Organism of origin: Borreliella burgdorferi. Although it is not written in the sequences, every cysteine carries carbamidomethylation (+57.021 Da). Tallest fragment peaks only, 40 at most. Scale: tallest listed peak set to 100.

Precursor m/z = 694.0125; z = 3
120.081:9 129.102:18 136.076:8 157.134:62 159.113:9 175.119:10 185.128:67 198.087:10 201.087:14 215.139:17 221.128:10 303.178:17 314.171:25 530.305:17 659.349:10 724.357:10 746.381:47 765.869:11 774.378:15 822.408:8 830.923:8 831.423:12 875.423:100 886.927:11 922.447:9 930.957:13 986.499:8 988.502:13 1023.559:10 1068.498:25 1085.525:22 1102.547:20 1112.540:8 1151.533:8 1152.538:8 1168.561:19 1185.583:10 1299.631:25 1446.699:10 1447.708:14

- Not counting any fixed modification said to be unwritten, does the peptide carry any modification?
  Yes. Present: acetylation on the N-terminus and oxidation on M8.

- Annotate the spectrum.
  175.119 y1
303.178 y3
530.305 y5
659.349 y6
746.381 y7
875.423 y8
988.502 y9
1102.547 y10
831.423 b7
1085.525 y10-17
1185.583 y11-64
1299.631 y12-64
1446.699 y13-64
314.171 internal AEL
120.081 immonium F
1447.708 y13-64 isotope

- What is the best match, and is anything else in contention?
  (ac)-IAELTFNM(ox)NLESENLGAR
ID confidence: 90%

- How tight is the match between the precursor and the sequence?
  Expected m/z 694.0054; deviation +10.3 ppm.